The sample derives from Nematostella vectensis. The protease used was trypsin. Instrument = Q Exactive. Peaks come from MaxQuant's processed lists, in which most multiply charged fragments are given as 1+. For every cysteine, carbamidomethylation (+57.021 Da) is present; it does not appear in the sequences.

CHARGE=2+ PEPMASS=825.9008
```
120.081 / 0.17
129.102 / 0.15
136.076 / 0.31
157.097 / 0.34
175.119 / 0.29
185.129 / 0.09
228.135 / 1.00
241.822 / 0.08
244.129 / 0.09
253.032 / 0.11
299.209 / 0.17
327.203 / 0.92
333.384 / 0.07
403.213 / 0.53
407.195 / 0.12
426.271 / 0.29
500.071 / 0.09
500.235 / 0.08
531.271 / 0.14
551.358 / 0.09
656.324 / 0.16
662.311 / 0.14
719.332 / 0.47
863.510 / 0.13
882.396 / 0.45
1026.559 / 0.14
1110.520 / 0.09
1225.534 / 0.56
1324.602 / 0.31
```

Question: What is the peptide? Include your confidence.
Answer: [Carbamyl]-LAVVDDLYGMQPMR
Probability correct: 90%

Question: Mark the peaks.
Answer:
129.10: a1
136.08: imm Y
157.10: b1
175.12: y1
228.14: b2
299.21: a3
327.20: b3
403.21: y3
426.27: b4
531.27: y4
656.32: b6
662.31: y5
719.33: y6
882.40: y7
1225.53: y10
1324.60: y11

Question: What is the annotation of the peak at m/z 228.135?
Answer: m/z 228.135 represents b2, namely the first 2 residues (LA), charge 1+.

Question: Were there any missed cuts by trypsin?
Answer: No missed sites.